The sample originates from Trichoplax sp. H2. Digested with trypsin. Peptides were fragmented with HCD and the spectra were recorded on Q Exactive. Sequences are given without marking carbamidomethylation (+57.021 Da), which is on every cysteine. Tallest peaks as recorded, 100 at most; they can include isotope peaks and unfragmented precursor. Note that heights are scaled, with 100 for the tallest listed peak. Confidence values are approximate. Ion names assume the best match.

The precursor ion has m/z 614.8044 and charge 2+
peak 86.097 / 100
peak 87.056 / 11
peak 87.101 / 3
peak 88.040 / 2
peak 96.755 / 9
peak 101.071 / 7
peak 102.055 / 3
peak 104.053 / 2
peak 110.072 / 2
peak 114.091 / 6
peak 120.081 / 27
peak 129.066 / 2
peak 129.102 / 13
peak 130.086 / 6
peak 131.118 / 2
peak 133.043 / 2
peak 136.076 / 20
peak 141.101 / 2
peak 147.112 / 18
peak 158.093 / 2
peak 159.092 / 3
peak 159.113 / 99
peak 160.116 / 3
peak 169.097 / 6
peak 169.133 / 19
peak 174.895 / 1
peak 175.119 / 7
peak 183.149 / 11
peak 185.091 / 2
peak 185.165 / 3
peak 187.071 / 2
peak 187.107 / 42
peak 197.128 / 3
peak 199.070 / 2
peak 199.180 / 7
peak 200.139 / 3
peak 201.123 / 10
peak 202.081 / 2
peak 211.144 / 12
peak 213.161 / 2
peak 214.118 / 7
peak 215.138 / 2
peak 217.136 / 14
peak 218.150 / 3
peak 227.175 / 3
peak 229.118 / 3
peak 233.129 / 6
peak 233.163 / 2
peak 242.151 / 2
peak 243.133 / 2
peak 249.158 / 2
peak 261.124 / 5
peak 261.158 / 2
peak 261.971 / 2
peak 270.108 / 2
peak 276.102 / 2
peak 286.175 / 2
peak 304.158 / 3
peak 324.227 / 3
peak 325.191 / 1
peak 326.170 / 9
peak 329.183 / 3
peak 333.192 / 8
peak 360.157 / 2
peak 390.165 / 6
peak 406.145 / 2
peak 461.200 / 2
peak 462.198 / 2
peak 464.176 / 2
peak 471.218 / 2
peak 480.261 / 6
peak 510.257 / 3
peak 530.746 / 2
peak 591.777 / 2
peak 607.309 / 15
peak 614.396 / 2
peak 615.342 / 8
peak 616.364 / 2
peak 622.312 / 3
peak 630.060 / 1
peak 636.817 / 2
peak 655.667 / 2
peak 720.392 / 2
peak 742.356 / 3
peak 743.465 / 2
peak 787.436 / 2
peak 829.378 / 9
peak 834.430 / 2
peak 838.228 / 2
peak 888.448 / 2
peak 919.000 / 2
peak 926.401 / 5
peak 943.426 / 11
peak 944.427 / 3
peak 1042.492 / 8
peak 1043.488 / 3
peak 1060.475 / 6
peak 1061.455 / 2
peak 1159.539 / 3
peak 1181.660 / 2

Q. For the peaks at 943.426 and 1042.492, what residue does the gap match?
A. The distance between the peaks is 99.066, which fits the residue mass of valine (V), 99.068.

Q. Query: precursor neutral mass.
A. Neutral mass = 2 × (m/z − 1.00728) = 1227.594 Da.

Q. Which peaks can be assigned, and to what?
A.
147.112: y1 +K
333.192: y2 +W
480.261: y3 +F
742.356: y5 +FD
829.378: y6 +S
943.426: y7 +N
1042.492: y8 +V
187.107: b2 +SV
286.175: b3 +V
129.102: y1-18
130.086: y1-17
926.401: y7-17
169.097: b2-18
159.113: a2
464.176: NSFD internal
87.056: Imm-N
88.040: Imm-D
120.081: Imm-F
159.092: Imm-W
160.116: a2 isotope
944.427: y7 isotope
1043.488: y8 isotope

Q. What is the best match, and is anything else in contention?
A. SVVNSFDFWK (near certain)